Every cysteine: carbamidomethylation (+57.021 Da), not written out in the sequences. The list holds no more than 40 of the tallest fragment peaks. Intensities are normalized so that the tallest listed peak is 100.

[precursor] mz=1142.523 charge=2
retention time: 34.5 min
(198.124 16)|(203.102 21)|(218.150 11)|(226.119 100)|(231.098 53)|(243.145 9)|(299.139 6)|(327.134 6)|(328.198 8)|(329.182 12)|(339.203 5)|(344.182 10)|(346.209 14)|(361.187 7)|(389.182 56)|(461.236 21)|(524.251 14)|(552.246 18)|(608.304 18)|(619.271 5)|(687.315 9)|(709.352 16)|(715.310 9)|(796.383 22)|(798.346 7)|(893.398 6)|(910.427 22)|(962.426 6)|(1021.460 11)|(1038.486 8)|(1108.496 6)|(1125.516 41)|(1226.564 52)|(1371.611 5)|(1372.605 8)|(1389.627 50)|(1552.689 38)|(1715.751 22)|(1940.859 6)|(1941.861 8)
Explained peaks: 218.150 [y2], 346.209 [y3], 461.236 [y4], 608.304 [y5], 709.352 [y6], 796.383 [y7], 910.427 [y8], 1038.486 [y9], 1125.516 [y10], 1226.564 [y11], 1389.627 [y12], 1552.689 [y13], 1715.751 [y14], 1940.859 [y16], 231.098 [b2], 344.182 [b3], 328.198 [y3-H2O], 329.182 [y3-NH3], 893.398 [y8-NH3], 1021.460 [y9-NH3], 1108.496 [y10-NH3], 1371.611 [y12-H2O], 1372.605 [y12-NH3], 962.426 [y16-NH3++], 203.102 [a2], 198.124 [int(PQ-CO)], 226.119 [int(PQ)], 299.139 [int(YY-CO)], 327.134 [int(YY)], 339.203 [int(LPQ)], 389.182 [int(PQY)], 552.246 [int(PQYY)], 715.310 [int(PQYYY)], 1941.861 [y16 isotope]
Suggested sequence: TELPQYYYTSQNSTFDQAK, probability 0.99
Matched intensity: 93% | Backbone bonds with an ion: 15 of 18 | From protein: Hypothetical lipoprotein (Fjoh_0823, A5FLQ8) | Residues: 159-177 | Species: Flavobacterium johnsoniae | Observed mass: 2283.031 Da

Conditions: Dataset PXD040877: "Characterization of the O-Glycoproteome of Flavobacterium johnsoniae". The specimen is from Flavobacterium johnsoniae UW101. Sample conditions: strain: UW101; extract: SDS-PAGE gel bands, trypsin digest. Cleavage enzyme: trypsin. Spectra were acquired on Orbitrap Fusion Lumos.